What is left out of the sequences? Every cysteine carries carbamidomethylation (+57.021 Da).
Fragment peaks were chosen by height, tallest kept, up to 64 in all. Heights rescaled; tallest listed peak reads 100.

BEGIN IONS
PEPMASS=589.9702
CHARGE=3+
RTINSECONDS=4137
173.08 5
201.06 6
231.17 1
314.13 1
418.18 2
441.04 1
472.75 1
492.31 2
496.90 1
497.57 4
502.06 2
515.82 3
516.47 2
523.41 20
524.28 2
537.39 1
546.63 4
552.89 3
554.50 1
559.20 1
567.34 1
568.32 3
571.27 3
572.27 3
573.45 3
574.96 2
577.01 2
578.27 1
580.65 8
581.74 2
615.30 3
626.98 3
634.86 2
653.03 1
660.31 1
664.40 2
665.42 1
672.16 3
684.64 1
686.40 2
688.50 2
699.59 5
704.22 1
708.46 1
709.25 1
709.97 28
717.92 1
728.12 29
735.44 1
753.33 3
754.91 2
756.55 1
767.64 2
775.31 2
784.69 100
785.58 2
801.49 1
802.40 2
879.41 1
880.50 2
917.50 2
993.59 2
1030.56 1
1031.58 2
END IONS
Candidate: TVIGEDCIIGPHSEIK [99%]
Theoretical neutral mass: 1766.8873 Da
Mass error: +0.8 ppm
Share of listed intensity explained: 66%
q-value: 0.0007
Source protein: Bifunctional protein GlmU (glmU, A0A7V9ZA05)
Protein positions: 285-300
Precursor neutral mass: 1766.889 Da
Peak labels: y6 at 709.97, y8 at 880.50, y9++ at 497.57, y12++ at 699.59, y13++ at 728.12, y14++ at 784.69, y14+++ at 523.41, b2 at 201.06, b6 at 615.30, y10-H2O++ at 568.32, a2 at 173.08

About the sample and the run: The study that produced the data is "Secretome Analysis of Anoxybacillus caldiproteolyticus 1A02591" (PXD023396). The analysed material came from Thermaerobacillus caldiproteolyticus. Culture supernatant after 12 h at 55°C in casein medium; proteins precipitated with TCA/acetone, denatured in guanidine-HCl, reduced, alkylated, trypsin digested, ZipTip C18 desalted; LC-MS/MS on LTQ Orbitrap Elite. The peptides come from proteins digested with trypsin. Measured on LTQ Orbitrap Elite (CID). Fragment m/z values are accurate only to about 0.5.